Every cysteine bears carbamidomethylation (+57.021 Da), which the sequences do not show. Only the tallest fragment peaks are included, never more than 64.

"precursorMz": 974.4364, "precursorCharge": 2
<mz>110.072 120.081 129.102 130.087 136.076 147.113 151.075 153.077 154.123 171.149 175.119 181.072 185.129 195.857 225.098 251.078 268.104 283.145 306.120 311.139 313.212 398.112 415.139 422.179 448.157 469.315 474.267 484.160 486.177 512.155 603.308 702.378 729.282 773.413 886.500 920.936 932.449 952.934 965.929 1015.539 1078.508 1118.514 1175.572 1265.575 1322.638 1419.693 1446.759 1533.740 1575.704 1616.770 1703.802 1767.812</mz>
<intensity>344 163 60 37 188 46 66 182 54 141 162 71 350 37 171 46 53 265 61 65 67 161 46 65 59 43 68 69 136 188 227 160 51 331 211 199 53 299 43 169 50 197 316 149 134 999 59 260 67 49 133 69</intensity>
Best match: [+43.0058]-HSM[+15.9949]NPFCEIAVEEAVR
ID confidence: 0.90
Modified residues: carbamylation on the N-terminus and oxidation on M3
Calculated monoisotopic mass: 1946.8615 Da
Mass error: -1.7 ppm
Bond coverage: 13 of 15
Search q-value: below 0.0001
Observed mass: 1946.858 Da
Peak assignments: y12+ = 1419.693; IA internal = 185.129; Imm-H = 110.072; y7+ = 773.413; y10+ = 1175.572; y13+ = 1533.740; y5+ = 603.308; y8+ = 886.500; b4-NH3+ = 512.155; a1+ = 153.077; y9+ = 1015.539; Imm-F = 120.081; y1+ = 175.119; y6+ = 702.378; y11+ = 1322.638; y15-CH4SO+ = 1703.802; b1+ = 181.072; y15+ = 1767.812; y4+ = 474.267; b2+ = 268.104; y14-CH4SO+ = 1616.770; b3+ = 415.139; precursor-NH3++ = 965.929

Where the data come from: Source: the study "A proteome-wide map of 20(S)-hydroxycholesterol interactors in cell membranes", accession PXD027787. Sample origin: Mus musculus. Recorded for this sample: strain: NIH3T3; material: cell lysate; extract: biotinylated 20(S)-hydroxycholesterol probe pulldown. The peptides come from proteins digested with trypsin. The technique used to fragment the peptides was HCD.